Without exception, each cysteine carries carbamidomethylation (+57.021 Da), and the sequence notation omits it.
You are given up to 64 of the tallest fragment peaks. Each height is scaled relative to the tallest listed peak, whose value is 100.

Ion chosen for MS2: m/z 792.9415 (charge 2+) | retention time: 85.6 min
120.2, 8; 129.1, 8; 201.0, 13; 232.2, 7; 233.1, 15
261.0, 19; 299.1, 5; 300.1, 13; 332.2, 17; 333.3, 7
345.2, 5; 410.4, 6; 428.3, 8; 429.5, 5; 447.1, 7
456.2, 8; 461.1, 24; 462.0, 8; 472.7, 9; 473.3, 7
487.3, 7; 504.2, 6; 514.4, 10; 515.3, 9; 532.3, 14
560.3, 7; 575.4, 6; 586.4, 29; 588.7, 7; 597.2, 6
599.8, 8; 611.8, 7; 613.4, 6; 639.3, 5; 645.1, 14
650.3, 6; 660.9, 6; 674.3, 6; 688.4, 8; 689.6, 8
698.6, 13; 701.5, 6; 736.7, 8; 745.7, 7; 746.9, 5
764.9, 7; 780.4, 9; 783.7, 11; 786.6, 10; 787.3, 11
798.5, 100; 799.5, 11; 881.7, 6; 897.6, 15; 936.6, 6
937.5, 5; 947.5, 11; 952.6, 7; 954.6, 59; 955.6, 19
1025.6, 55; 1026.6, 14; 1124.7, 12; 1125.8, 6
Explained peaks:
y2 +GR	232.2
y3 +I	345.2
y5 +GA	473.3
y6 +L	586.4
y7 +D	701.5
y8 +P	798.5
y9 +V	897.6
y10 +G	954.6
y11 +A	1025.6
y12 +V	1124.7
b2 +FL	261.0
b3 +A	332.2
b4 +E	461.1
b5 +V	560.3
b7 +AG	688.4
b8 +V	787.3
y5-NH3	456.2
y8-H2O	780.4
y10-H2O	936.6
b6-H2O	613.4
a2	233.1
a5	532.3
b4 iso1	462.0
y8 iso1	799.5
y10 iso1	955.6
y11 iso1	1026.6
y12 iso1	1125.8
Peptide: FLAEVAGVPDLGAIGR
Estimated probability: 99%
Mods: none
Elemental formula: C72H117N19O21
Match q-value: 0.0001
Precursor neutral mass: 1583.868 Da

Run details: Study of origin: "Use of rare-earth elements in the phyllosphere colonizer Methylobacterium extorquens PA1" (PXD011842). This one is from Methylorubrum extorquens PA1. Recorded for this sample: strain: PA1; material: bacterial cells; setting: in planta (Arabidopsis thaliana phyllosphere). Digested with trypsin. Peptides were fragmented with HCD and the spectra were recorded on Orbitrap Fusion. Fragment tolerance: 0.5 m/z.